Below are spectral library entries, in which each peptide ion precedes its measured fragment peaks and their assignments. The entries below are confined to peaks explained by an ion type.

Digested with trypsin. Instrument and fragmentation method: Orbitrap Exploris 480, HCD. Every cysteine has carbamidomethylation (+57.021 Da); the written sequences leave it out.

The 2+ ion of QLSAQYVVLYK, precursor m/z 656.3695
129.102  35 (y1-H2O)
130.086  26 (y1-NH3)
131.081  24 (int. SA-CO)
136.075  33 (Y immonium)
147.112  60 (y1)
159.076  43 (int. SA)
214.155  100 (a2)
224.139  23 (b2-H2O)
225.123  16 (b2-NH3)
242.149  24 (b2)
287.135  16 (int. SAQ)
310.176  68 (y2)
312.155  33 (b3-NH3)
362.207  15 (int. YVV)
423.259  46 (y3)
522.327  43 (y4)
621.396  29 (y5)
647.363  53 (prec-H2O++)
673.329  20 (b6-H2O)
674.315  20 (b6-NH3)
772.397  31 (b7-H2O)
784.459  59 (y6)
871.465  40 (b8-H2O)
895.489  27 (y7-NH3)
912.510  27 (y7)
983.554  23 (y8)
984.550  29 (b9-H2O)
1070.585  78 (y9)
Confidence: 0.99

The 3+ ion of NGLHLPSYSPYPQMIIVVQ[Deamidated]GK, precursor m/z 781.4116
110.071  15 (H immonium)
129.102  12 (y1-H2O)
136.076  45 (Y immonium)
198.124  18 (int. PQ-CO)
204.134  29 (y2)
226.118  59 (int. PQ)
315.167  16 (y3-H2O)
333.177  17 (y3)
357.158  27 (int. PQM)
422.214  28 (b4)
470.242  27 (int. PQMI)
476.237  30 (b9-H2O++)
507.302  21 (a5)
531.313  19 (y5)
533.768  25 (b10++)
535.298  79 (b5)
557.320  72 (y10++)
583.324  20 (int. PQMII)
644.397  28 (y6)
682.396  18 (int. PQMIIV)
757.484  13 (y7)
882.439  20 (b8)
888.522  51 (y8)
951.467  50 (b9-H2O)
969.475  47 (b9)
999.558  10 (y9-NH3)
1016.582  15 (y9)
1113.632  100 (y10)
1201.600  10 (a11)
1229.591  42 (b11)
Confidence: 0.99